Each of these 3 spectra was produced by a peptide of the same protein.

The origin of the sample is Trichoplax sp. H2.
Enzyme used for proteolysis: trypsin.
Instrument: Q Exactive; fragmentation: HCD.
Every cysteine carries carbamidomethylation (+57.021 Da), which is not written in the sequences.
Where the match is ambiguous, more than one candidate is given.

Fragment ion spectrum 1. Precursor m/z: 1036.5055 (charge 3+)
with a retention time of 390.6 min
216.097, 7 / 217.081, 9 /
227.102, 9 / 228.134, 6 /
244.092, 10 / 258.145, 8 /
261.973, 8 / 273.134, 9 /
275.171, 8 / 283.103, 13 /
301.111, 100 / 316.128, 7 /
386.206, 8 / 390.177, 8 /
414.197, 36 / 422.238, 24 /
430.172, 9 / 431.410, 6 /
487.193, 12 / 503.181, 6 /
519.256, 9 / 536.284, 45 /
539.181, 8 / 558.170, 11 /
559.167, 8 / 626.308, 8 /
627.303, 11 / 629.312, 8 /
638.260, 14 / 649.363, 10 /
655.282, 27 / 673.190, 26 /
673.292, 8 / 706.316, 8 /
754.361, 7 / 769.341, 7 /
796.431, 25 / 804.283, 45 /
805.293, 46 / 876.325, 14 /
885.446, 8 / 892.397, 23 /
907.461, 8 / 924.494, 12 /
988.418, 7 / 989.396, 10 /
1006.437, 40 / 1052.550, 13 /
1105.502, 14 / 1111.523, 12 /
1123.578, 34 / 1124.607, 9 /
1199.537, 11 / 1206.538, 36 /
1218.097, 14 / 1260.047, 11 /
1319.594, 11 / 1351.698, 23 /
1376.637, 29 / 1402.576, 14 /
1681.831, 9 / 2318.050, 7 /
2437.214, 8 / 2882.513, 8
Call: NWEGSVPSLAEQQGCIDIAQQFINFQK (prob. 99%)
Assigned peaks: 258.15 y2-NH3; 273.13 a2; 275.17 y2; 390.18 int(NFQ); 422.24 y3; 430.17 b3; 487.19 b4; 519.26 y4-NH3; 536.28 y4; 626.31 int(PSLAEQ); 649.36 y5; 655.28 b6-H2O; 673.29 b6; 796.43 y6; 907.46 y7-NH3; 924.49 y7; 1052.55 y8; 1123.58 y9; 1218.10 y21^2+; 1351.70 y11; 1681.83 y14

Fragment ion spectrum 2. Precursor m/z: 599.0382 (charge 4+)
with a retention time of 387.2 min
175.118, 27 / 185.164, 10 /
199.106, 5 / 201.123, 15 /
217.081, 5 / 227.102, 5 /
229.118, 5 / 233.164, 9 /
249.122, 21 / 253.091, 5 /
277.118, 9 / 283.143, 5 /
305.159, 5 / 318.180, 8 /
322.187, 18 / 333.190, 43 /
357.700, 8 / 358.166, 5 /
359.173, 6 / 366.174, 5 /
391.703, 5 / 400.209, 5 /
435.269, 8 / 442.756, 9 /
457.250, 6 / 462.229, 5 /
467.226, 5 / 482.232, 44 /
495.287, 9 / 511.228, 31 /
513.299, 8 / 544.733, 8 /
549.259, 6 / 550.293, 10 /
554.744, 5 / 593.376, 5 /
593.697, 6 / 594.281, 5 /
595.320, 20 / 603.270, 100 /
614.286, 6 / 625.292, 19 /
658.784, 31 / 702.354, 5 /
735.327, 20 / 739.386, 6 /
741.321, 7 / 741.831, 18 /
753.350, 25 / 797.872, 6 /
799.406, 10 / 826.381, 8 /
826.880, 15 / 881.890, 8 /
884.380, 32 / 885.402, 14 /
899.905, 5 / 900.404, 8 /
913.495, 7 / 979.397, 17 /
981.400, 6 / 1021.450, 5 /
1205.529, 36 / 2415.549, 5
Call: KTDHLFGLFEPSHMQYESAR (prob. 99%)
Assigned peaks: 175.12 y1; 199.11 int(EP-CO); 217.08 int(TD); 227.10 int(EP); 249.12 int(FE-CO); 253.09 int(DH); 277.12 int(FE); 318.18 int(LFG); 333.19 y3; 366.17 int(DHL); 391.70 b7-NH3^2+; 400.21 b7^2+; 462.23 y4; 467.23 int(TDHL); 482.23 b4; 511.23 y8^2+; 554.74 y9^2+; 595.32 b5; 603.27 y10^2+; 625.29 y5; 658.78 y11-H2O^2+; 741.32 y12^2+; 753.35 y6; 797.87 y13^2+; 799.41 b7; 826.38 y14^2+; 826.88 y14^2+ isotope; 884.38 y7; 899.91 y15^2+; 900.40 y15^2+ isotope; 1021.45 y8; 1205.53 y10

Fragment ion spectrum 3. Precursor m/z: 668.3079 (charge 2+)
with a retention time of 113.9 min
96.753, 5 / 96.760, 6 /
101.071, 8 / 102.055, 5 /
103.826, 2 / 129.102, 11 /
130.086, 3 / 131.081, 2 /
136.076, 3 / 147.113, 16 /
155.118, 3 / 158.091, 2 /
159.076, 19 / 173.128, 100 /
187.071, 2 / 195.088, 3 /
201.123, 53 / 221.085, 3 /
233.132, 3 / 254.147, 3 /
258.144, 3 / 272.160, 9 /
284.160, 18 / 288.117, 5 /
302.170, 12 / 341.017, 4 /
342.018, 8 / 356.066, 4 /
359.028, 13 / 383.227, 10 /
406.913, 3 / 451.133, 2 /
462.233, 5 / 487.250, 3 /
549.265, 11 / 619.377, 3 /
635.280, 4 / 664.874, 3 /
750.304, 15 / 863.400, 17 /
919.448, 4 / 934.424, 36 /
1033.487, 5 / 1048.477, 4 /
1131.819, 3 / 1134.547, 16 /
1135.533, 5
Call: TGEEEQLSWEK (prob. 99%)
Assigned peaks: 101.07 immonium Q; 102.06 immonium E; 129.10 y1-H2O; 130.09 y1-NH3; 131.08 a2; 147.11 y1; 159.08 b2; 258.14 y2-H2O; 288.12 b3; 462.23 y3; 549.27 y4; 919.45 y7

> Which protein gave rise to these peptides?
Alkaline phosphatase (TRIADDRAFT_22012, B3RR73, Trichoplax adhaerens).

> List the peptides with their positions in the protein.
TGEEEQLSWEK (44-54), NWEGSVPSLAEQQGCIDIAQQFINFQK (148-174), KTDHLFGLFEPSHMQYESAR (241-260).

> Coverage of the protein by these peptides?
58 of the 486 residues, or 12%.